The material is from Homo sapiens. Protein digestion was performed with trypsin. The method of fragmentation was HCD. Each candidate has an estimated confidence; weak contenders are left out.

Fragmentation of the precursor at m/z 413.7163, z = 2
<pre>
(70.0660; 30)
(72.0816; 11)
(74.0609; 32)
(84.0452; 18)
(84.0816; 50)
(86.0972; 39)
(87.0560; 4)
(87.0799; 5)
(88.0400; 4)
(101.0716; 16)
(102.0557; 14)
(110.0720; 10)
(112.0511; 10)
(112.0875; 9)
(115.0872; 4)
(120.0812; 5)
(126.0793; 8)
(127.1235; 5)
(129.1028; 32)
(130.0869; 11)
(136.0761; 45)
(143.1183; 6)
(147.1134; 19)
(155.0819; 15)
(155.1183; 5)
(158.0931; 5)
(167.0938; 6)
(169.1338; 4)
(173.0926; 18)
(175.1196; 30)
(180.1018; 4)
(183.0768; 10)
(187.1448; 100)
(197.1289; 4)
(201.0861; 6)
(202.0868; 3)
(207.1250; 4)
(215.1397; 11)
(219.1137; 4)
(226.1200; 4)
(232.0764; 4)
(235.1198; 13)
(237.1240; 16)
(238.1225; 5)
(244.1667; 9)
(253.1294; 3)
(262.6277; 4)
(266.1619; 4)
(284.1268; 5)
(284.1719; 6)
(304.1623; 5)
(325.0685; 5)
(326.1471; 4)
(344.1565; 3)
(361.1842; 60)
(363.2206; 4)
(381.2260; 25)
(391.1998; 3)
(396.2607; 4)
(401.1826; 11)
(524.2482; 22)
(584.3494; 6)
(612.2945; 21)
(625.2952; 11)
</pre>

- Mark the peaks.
  immonium P: 70.0660
a1+: 74.0609
immonium K-NH3: 84.0816
immonium L/I: 86.0972
immonium H: 110.0720
y1-H2O+: 129.1028
y1-NH3+: 130.0869
y1+: 147.1134
a2+: 187.1448
b2-H2O+: 197.1289
b2+: 215.1397
y2-H2O+: 266.1619
y2+: 284.1719
y3+: 381.2260
y5+: 612.2945

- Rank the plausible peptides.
  TIAC(cam)PHK - probable

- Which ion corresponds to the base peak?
  At m/z 187.1448: a2+, corresponding to the first 2 residues (TI), charge 1+, minus CO.